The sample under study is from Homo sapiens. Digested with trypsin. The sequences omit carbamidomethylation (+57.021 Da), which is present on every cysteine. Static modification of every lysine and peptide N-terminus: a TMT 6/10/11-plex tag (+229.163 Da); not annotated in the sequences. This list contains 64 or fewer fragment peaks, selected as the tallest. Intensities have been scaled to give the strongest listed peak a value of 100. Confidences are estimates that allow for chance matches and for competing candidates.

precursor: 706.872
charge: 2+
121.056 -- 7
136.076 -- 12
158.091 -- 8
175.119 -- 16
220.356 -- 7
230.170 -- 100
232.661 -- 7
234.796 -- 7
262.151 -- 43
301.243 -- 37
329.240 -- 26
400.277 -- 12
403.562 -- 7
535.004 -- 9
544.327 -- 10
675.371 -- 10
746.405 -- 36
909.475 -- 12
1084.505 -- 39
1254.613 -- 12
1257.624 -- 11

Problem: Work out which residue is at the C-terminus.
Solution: That is arginine (R).

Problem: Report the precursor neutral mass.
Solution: In daltons, 1411.729, from (m/z − 1.00728) × 2.

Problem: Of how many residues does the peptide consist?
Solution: Residues: 11.

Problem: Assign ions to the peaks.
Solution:
175.119 → y1 +R
262.151 → y2 +S
1084.505 → y10
329.240 → b1 +V
400.277 → b2 +A
544.327 → b4 +SG
675.371 → b5 +M
746.405 → b6 +A
909.475 → b7 +Y
158.091 → y1-NH3
301.243 → a1
136.076 → Imm-Y
230.170 → cleaved tag

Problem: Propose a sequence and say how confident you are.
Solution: VASGMAYLESR
Reliability: 0.99
Alternative assignments: n/a

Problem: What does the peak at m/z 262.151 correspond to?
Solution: m/z 262.151 = y2; the last 2 residues (SR), charge 1+.

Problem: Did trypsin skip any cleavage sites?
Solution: No missed cleavages.

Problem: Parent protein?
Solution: Tyrosine-protein kinase FRK (FRK, P42685), residues 338 to 348.